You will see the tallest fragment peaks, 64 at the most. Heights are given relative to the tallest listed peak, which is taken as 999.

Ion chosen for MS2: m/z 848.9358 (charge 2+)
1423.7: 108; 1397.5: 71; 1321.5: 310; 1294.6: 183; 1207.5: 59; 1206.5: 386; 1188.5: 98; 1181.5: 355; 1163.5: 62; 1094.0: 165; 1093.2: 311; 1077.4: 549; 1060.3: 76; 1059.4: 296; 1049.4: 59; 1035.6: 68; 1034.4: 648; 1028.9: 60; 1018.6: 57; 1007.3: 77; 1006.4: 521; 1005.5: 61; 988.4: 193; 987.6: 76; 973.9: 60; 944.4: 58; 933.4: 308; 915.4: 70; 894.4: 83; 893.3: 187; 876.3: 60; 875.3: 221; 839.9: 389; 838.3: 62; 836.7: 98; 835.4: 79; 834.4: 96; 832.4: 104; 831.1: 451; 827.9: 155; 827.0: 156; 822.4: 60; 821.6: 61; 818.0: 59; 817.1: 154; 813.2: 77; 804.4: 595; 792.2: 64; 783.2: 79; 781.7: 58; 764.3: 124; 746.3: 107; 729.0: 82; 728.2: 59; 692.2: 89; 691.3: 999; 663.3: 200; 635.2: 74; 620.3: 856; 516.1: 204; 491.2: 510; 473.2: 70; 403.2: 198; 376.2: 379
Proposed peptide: C[Carbamidomethyl]LELFTELAEDK[TMT6plex] (prob. 0.99)
Modified residues: carbamidomethylation on C1 and a TMT 6/10/11-plex tag on K12 | Molecular formula: C72[13C]4H122N15[15N]O25S | Calculated monoisotopic mass: 1695.8592 Da | Mass error: -1.3 ppm | Intensity explained: 77% | Cleavages seen: 10 of 11 | From protein: Heat shock protein HSP 90-alpha (HSP90AA1, P07900) | Position in protein: 420-431 | Taxon: Homo sapiens
Assignments: 376.2 y1, 403.2 b3, 473.2 y2-18, 491.2 y2, 516.1 b4, 620.3 y3, 635.2 a5, 663.3 b5, 691.3 y4, 692.2 y4 isotope, 746.3 b6-18, 764.3 b6, 804.4 y5, 839.9 parent-18^2, 875.3 b7-18, 893.3 b7, 894.4 b7 isotope, 915.4 y6-18, 933.4 y6, 988.4 b8-18, 1006.4 b8, 1007.3 b8 isotope, 1034.4 y7, 1035.6 y7 isotope, 1049.4 a9, 1059.4 b9-18, 1060.3 b9-18 isotope, 1077.4 b9, 1163.5 y8-18, 1181.5 y8, 1188.5 b10-18, 1206.5 b10, 1207.5 b10 isotope, 1294.6 y9, 1321.5 b11, 1423.7 y10

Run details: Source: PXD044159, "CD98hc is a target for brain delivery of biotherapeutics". Taxonomy: Homo sapiens. Protease: trypsin. Acquisition details: instrument Orbitrap Fusion, fragmentation CID. Expect fragment mass errors of up to 0.5 m/z.